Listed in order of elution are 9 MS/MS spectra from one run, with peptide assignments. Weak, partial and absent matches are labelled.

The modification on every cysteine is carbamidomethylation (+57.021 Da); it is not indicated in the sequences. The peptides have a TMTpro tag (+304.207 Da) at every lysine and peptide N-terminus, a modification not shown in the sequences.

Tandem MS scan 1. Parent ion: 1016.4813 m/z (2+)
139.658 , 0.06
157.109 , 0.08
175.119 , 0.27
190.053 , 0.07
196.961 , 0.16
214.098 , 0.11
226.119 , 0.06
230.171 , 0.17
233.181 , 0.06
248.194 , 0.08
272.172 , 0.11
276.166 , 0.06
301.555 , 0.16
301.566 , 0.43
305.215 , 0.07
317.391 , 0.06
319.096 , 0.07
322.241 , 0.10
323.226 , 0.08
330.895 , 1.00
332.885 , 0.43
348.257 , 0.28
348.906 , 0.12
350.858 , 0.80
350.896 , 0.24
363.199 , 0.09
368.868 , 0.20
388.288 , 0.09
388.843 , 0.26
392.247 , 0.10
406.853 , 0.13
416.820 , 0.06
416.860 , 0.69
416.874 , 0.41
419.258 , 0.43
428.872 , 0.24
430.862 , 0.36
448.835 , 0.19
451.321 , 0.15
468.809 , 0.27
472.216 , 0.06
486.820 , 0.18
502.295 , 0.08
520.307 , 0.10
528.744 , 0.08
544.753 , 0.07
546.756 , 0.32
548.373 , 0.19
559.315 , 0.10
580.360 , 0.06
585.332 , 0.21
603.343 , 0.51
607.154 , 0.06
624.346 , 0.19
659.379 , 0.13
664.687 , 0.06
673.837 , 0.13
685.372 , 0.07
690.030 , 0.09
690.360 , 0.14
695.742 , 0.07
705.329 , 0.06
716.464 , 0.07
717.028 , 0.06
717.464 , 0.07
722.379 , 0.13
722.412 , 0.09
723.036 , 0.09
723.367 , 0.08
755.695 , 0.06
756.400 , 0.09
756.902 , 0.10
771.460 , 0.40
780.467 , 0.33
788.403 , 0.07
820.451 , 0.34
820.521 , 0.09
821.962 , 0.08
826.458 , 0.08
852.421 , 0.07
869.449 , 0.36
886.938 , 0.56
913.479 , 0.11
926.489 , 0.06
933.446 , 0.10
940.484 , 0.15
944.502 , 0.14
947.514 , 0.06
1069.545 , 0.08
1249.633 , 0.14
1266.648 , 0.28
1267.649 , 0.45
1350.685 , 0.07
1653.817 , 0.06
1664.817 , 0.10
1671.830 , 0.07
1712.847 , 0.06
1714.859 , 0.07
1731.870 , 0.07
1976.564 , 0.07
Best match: NTT(+79.97)PTGAAPPAGM(+15.99)TSTR via the M+1 peak
Confidence: 75%
Runners-up: none found
Marked peaks:
603.34 → b3-H3PO4
1267.65 → y14-CH4SO isotope
419.26 → b1
869.45 → y9-CH4SO
1266.65 → y14-CH4SO
175.12 → y1
940.48 → y10-CH4SO
520.31 → b2
933.45 → y9
363.20 → y3
502.30 → b2-H2O
157.11 → y1-H2O
305.22 → cleaved tag
276.17 → y2

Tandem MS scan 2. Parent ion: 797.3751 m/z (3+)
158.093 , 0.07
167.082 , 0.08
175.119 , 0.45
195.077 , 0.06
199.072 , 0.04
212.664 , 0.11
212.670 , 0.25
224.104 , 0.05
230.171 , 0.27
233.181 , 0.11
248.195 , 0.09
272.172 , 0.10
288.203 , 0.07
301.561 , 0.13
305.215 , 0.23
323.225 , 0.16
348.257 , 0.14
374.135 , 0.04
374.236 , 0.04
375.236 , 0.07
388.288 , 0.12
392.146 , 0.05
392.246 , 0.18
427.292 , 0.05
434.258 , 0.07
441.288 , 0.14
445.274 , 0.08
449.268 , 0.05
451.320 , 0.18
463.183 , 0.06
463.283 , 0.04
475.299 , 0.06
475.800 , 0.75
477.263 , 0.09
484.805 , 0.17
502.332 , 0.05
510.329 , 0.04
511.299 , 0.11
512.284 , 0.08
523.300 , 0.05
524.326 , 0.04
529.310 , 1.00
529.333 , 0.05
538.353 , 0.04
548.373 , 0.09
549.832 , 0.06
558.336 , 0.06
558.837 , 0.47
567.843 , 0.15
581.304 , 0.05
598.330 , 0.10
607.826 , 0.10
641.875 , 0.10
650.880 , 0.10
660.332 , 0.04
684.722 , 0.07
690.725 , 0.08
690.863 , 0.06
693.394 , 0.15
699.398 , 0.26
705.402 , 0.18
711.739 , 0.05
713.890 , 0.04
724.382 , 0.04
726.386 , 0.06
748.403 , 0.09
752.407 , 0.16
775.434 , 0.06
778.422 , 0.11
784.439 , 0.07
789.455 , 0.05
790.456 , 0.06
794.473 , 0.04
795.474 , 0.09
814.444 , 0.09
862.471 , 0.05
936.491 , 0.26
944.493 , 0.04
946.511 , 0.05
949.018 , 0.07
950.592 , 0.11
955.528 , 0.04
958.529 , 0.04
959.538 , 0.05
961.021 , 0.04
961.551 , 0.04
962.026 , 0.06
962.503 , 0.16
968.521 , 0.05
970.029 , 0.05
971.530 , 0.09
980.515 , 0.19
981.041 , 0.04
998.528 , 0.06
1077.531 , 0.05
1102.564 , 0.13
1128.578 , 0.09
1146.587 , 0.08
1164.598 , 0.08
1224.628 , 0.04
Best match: SGKS(+79.97)PS(+79.97)PS(+79.97)PTSPGSLR
Confidence: 65%
Runners-up: SGKS(+79.97)PS(+79.97)PSPTS(+79.97)PGSLR, probability 30%
The peaks do not settle the modification site.
Marked peaks (first sequence):
529.31 → y5
475.80 → b4-H3PO4(2+)
175.12 → y1
305.22 → cleaved tag
980.52 → y10-H3PO4
392.25 → b1
441.29 → b3(2+)
950.59 → b4-H3PO4
511.30 → y5-H2O
607.83 → b6-H3PO4(2+)
598.33 → y6-H2O
814.44 → y8
512.28 → y5-NH3
288.20 → y2
375.24 → y3
158.09 → y1-NH3
449.27 → b2
524.33 → b5-H3PO4(2+)

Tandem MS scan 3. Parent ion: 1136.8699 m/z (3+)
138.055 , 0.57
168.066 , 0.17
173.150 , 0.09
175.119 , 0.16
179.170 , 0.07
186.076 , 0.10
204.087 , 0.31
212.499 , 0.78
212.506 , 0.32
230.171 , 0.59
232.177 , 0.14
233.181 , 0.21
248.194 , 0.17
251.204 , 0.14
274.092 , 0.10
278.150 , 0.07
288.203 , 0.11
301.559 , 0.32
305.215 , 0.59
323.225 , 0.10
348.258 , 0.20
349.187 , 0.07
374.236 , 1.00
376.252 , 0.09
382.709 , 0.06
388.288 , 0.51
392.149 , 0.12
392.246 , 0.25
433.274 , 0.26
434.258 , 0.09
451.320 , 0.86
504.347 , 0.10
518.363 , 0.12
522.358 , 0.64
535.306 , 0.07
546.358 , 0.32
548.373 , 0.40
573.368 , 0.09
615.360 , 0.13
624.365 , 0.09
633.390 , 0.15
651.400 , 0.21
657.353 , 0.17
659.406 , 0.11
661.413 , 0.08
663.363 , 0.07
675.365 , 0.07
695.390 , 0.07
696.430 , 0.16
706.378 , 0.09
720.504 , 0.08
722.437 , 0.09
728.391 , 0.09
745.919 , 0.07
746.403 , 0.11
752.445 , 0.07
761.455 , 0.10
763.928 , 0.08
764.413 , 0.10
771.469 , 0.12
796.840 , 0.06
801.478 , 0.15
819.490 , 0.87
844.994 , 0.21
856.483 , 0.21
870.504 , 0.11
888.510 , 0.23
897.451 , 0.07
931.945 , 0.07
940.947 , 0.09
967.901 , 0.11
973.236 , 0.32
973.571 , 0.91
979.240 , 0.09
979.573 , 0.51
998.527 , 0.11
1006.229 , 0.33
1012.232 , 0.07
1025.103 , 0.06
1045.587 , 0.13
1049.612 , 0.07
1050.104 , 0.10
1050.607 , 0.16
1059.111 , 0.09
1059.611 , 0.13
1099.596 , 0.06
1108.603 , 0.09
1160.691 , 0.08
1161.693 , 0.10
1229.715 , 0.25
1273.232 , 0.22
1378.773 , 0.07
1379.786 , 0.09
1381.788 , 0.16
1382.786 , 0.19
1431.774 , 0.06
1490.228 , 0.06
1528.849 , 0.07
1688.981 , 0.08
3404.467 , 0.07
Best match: AGIPQHHPPM(+15.99)AQNLQY(+79.97)PDDSDDEK via the M+1 peak
Confidence: 50%
Runners-up: none found
Marked peaks:
451.32 → y1
305.22 → cleaved tag
546.36 → b3
433.27 → b2
348.26 → a1
1045.59 → b7
518.36 → a3
771.47 → b5
376.25 → b1
897.45 → y5
695.39 → y3

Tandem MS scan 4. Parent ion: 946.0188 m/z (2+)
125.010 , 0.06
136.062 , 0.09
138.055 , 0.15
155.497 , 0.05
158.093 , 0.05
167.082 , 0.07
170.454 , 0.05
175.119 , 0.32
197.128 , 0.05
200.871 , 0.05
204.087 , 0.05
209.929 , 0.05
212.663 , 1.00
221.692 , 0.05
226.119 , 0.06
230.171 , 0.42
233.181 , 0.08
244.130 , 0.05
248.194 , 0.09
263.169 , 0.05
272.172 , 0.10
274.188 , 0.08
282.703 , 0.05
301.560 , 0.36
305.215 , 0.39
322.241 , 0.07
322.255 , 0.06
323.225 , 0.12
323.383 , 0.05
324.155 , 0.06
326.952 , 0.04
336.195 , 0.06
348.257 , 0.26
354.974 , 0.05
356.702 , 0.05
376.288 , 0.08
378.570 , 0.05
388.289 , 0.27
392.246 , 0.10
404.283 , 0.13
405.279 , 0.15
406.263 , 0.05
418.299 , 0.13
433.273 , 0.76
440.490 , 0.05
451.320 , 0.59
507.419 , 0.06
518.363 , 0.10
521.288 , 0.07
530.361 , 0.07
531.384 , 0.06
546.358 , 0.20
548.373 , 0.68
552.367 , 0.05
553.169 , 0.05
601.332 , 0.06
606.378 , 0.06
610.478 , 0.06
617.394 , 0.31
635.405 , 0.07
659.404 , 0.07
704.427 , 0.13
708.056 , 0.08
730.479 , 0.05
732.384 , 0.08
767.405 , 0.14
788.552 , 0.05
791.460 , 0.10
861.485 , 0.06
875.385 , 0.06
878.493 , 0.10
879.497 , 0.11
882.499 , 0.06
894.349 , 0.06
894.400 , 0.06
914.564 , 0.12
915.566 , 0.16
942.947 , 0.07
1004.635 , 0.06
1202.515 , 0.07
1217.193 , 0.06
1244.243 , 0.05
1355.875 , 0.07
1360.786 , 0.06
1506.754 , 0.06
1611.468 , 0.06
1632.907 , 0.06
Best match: QIASSSPSLS(+79.97)PK via the M+1 peak
Confidence: 75%
Runners-up: QIASSSPS(+79.97)LSPK via the M+1 peak, probability 20%
The peaks do not settle the modification site.
Marked peaks (first sequence):
433.27 → b1
548.37 → y2
451.32 → y1
305.22 → cleaved tag
617.39 → b3
546.36 → b2
915.57 → y6-H3PO4 isotope
405.28 → a1
704.43 → b4
914.56 → y6-H3PO4
879.50 → b6 isotope
878.49 → b6
791.46 → b5
518.36 → a2
530.36 → y2-H2O
730.48 → y4-H3PO4

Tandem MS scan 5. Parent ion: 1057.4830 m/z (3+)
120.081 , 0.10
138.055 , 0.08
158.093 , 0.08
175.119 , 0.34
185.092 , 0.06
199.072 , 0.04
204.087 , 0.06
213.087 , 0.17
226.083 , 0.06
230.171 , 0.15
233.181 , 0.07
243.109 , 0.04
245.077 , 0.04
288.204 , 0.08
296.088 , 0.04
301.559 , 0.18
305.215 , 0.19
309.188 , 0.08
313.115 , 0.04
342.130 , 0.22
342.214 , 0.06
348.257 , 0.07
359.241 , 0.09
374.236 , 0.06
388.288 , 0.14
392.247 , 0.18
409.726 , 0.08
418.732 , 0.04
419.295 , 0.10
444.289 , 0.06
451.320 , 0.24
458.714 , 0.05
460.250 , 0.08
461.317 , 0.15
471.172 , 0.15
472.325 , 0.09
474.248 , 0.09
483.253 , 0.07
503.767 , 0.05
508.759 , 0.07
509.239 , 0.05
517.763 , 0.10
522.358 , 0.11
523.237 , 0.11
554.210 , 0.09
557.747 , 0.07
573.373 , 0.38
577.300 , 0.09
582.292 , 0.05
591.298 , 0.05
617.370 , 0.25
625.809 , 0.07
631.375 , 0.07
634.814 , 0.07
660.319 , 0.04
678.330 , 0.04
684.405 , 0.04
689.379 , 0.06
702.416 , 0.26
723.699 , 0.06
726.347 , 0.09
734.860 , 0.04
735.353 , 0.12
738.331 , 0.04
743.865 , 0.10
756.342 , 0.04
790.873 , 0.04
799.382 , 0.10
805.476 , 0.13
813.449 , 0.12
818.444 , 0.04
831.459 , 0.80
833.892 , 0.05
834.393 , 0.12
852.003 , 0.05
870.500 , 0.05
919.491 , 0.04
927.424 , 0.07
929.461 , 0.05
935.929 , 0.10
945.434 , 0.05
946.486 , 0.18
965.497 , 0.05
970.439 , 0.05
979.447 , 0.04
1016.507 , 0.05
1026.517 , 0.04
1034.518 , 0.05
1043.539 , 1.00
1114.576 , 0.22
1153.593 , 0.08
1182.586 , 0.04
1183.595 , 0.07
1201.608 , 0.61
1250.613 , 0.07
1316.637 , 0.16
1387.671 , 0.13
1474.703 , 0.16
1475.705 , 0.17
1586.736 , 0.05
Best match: RSS(+79.97)SNESFSSNQSADSAPDEETLALR via the M+1 peak
Confidence: 65%
Runners-up: RS(+79.97)SSNESFSSNQSADSAPDEETLALR via the M+1 peak, probability 30%
The peaks do not settle the modification site.
Marked peaks (first sequence):
1043.54 → y9
831.46 → y7
1201.61 → y11
573.37 → y5
175.12 → y1
702.42 → y6
617.37 → b3-H3PO4
342.13 → PDE internal
1114.58 → y10
305.22 → cleaved tag
946.49 → y8
1475.71 → y14 isotope
213.09 → PD internal
1474.70 → y14
1316.64 → y12
461.32 → b1
471.17 → PDEE internal
1387.67 → y13
813.45 → y7-H2O
735.35 → b11-H3PO4(2+)
523.24 → b6(2+)
120.08 → imm. F
935.93 → b15-H3PO4(2+)
799.38 → b12-H3PO4(2+)
517.76 → b7-H3PO4(2+)
472.33 → y4
359.24 → y3
474.25 → b6-H3PO4(2+)
409.73 → b5-H3PO4(2+)
158.09 → y1-NH3
288.20 → y2
309.19 → b3-H3PO4(2+)
557.75 → b7-H2O(2+)
1183.60 → y11-H2O
634.81 → b9-H3PO4(2+)
185.09 → PD-CO internal
342.21 → y3-NH3
929.46 → y8-NH3
591.30 → b8-H3PO4(2+)
1034.52 → b7-H3PO4
458.71 → b5(2+)
1026.52 → y9-NH3
818.44 → b5-H3PO4
245.08 → DE internal
684.41 → y6-H2O
243.11 → NQ internal
678.33 → b10-H3PO4(2+)
979.45 → b16-H3PO4(2+)

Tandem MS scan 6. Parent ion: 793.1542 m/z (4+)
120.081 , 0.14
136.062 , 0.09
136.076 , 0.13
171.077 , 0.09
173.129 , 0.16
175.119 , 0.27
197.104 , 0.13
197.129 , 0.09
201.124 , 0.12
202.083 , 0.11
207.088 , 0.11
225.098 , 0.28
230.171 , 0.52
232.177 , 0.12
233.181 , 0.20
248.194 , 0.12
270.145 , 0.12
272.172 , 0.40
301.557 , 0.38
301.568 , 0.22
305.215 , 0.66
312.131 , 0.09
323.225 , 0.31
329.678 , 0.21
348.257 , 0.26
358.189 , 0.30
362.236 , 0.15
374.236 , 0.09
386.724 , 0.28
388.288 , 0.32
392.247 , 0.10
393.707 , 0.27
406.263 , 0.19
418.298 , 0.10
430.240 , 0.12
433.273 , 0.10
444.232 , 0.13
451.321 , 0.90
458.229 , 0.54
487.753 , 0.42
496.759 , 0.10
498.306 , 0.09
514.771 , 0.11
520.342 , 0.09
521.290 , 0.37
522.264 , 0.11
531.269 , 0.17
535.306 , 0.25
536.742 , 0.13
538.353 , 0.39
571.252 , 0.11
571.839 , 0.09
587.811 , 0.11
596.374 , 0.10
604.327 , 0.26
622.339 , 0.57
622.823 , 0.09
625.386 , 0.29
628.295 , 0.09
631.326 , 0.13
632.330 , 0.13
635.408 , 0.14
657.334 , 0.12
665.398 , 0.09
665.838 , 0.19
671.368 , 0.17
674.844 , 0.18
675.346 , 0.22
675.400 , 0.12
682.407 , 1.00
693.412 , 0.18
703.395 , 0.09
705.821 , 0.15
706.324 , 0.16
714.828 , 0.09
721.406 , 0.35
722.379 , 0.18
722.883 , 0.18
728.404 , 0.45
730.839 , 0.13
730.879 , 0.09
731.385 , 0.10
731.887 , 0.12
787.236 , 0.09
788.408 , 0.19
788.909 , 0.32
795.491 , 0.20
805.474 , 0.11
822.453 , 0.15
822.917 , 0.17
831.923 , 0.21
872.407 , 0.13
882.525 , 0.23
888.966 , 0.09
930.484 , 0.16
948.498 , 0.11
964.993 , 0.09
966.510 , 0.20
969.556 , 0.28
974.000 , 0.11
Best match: RQNS(+79.97)SDSISSLNSITSHSSIGSSK via the M+2 peak
Confidence: 85%
Runners-up: RQNSS(+79.97)DSISSLNSITSHSSIGSSK via the M+2 peak, probability 15%
The peaks do not settle the modification site.
Theoretical neutral mass: 3166.5753 Da; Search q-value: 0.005
Marked peaks (first sequence):
682.41 → y4
451.32 → y1
305.22 → cleaved tag
487.75 → b6-H3PO4(2+)
538.35 → y2
625.39 → y3
969.56 → y7
386.72 → b4-H3PO4(2+)
882.53 → y6
675.35 → b10-H3PO4(2+) isotope
831.92 → b13-H3PO4(2+)
795.49 → y5
674.84 → b10-H3PO4(2+)
531.27 → b7-H3PO4(2+)
536.74 → b6(2+)
631.33 → b9-H3PO4(2+)
731.89 → b11-H3PO4(2+) isotope
430.24 → b5-H3PO4(2+)
948.50 → y16(2+)
571.25 → b7-H2O(2+)
587.81 → b8-H3PO4(2+)
731.39 → b11-H3PO4(2+)
312.13 → SHS internal
714.83 → b10-H2O(2+)
520.34 → y2-H2O

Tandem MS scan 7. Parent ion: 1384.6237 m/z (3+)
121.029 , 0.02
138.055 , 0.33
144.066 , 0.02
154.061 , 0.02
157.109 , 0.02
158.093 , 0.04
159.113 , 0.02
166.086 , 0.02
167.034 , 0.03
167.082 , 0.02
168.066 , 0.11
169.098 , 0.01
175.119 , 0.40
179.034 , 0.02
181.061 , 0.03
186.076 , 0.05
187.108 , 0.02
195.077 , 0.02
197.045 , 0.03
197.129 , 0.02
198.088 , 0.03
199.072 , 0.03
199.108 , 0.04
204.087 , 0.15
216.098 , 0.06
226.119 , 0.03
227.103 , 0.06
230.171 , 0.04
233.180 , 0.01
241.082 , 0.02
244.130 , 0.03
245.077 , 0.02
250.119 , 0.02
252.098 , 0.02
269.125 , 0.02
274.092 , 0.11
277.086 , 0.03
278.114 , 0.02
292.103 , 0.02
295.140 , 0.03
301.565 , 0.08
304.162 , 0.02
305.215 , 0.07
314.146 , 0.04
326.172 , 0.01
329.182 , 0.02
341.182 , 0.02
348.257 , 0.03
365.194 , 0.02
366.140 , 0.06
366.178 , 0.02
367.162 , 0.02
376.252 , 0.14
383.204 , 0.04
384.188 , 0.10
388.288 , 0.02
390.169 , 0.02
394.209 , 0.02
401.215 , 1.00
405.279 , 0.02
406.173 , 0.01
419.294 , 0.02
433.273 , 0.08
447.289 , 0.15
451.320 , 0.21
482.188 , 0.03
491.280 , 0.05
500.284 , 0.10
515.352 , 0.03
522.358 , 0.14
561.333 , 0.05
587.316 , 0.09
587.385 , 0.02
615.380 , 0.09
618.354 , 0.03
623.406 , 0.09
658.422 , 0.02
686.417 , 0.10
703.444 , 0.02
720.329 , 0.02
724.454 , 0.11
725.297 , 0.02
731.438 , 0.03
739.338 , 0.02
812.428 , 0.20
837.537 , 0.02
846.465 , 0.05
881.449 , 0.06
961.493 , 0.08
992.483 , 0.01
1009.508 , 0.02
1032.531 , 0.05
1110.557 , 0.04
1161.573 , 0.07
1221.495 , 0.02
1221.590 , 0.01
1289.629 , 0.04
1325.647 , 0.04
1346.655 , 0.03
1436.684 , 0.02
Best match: QQGLDDAEQGS(+79.97)LSDDAASVSQIQSQTQS(+79.97)PQSVPER via the M+1 peak
Confidence: 30%
Runners-up: QQGLDDAEQGSLSDDAASVS(+79.97)QIQSQTQS(+79.97)PQSVPER via the M+1 peak, probability 20%; QQGLDDAEQGSLSDDAAS(+79.97)VSQIQSQTQS(+79.97)PQSVPER via the M+1 peak, probability 20%; QQGLDDAEQGSLS(+79.97)DDAASVSQIQSQTQS(+79.97)PQSVPER via the M+1 peak, probability 20%
The peaks do not settle the modification site.
Marked peaks (first sequence):
401.22 → y3
175.12 → y1
812.43 → y7
384.19 → y3-NH3
500.28 → y4
587.32 → y5
433.27 → b1
961.49 → b6
1161.57 → b8
305.22 → cleaved tag
227.10 → PE internal
881.45 → y8-H3PO4
216.10 → SQ internal
561.33 → b2
1032.53 → b7
846.47 → b5
158.09 → y1-NH3
383.20 → y3-H2O
199.11 → PE-CO internal
1289.63 → b9
1325.65 → y12-H3PO4
1110.56 → y10-H3PO4
226.12 → PQ internal
618.35 → b3
198.09 → SQ-H2O internal
731.44 → b4
1346.66 → b10
329.18 → SQI internal
703.44 → a4
1009.51 → y9-H3PO4
197.13 → VP internal
157.11 → y1-H2O
304.16 → y2
187.11 → SV internal
405.28 → a1
159.11 → SV-CO internal
169.10 → SV-H2O internal
326.17 → VPE internal

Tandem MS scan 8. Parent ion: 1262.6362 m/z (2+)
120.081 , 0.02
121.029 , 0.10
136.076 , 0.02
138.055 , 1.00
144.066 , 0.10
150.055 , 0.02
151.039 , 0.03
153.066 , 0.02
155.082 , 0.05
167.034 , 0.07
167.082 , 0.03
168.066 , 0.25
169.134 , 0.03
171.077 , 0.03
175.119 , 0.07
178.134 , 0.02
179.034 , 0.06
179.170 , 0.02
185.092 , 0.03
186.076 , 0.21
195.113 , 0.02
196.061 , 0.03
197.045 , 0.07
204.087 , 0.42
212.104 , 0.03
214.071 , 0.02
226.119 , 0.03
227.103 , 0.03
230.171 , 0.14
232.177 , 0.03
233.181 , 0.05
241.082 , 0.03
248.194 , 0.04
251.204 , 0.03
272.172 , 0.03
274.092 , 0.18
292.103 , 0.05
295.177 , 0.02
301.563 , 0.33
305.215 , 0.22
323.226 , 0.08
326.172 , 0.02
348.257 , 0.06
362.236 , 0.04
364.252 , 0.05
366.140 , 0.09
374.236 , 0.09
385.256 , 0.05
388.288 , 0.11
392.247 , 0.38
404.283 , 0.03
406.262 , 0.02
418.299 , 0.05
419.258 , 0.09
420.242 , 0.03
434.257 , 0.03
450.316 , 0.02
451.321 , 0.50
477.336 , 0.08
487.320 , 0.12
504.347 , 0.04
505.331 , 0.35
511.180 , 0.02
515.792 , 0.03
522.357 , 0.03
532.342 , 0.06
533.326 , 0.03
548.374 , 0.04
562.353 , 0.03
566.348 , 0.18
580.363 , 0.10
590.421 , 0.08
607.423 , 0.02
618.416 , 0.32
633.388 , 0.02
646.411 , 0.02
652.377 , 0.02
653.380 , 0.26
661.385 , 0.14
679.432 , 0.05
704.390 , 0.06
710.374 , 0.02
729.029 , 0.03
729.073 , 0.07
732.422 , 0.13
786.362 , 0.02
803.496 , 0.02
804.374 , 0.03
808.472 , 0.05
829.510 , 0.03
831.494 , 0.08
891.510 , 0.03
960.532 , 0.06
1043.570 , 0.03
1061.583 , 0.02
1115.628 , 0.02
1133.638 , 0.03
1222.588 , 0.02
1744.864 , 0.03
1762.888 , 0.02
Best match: SLLPNS(+79.97)SQDELM(+15.99)EVEK via the M+1 peak
Confidence: 55%
Runners-up: SLLPNSS(+79.97)QDELM(+15.99)EVEK via the M+1 peak, probability 35%
The peaks do not settle the modification site.
Marked peaks (first sequence):
451.32 → y1
392.25 → b1
505.33 → b2
618.42 → b3
305.22 → cleaved tag
487.32 → b2-H2O
580.36 → y2
477.34 → a2
590.42 → a3
364.25 → a1
679.43 → y3
808.47 → y4
562.35 → y2-H2O
891.51 → y5-CH4SO
1133.64 → y7-CH4SO
829.51 → b5

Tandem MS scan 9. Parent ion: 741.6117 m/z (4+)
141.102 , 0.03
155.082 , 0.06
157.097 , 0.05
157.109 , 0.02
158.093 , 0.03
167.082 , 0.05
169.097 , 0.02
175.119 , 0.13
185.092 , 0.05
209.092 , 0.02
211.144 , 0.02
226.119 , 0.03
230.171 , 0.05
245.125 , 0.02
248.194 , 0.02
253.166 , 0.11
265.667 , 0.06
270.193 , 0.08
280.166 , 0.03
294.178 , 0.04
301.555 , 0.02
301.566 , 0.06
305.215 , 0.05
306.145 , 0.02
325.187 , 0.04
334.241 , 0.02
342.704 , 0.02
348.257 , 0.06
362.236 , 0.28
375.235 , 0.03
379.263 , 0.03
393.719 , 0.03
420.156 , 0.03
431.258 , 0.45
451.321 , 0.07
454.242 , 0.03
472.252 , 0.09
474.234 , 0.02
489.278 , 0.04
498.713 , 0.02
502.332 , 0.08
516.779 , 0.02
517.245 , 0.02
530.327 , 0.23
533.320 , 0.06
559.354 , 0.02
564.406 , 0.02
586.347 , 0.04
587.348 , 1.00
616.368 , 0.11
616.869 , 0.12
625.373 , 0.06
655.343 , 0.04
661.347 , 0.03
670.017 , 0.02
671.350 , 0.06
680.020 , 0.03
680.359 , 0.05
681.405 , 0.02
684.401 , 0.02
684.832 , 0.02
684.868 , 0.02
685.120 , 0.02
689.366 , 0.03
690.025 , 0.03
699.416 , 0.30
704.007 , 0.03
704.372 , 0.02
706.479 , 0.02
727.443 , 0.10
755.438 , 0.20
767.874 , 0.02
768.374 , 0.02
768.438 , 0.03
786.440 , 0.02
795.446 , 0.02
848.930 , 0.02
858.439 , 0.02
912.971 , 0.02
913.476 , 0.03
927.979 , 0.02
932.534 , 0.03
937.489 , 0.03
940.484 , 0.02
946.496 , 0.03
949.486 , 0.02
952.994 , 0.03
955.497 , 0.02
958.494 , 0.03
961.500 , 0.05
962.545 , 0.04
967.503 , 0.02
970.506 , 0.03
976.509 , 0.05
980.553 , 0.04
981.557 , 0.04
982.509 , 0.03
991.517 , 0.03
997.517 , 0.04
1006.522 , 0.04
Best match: none found

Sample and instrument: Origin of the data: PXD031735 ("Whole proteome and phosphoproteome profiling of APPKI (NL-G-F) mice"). The sample under study is from Mus musculus. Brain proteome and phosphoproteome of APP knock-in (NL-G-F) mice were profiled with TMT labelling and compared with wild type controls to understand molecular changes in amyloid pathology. Sample details: material: brain. The peptides result from digestion with trypsin. Spectra from Q Exactive HF, fragmentation method HCD.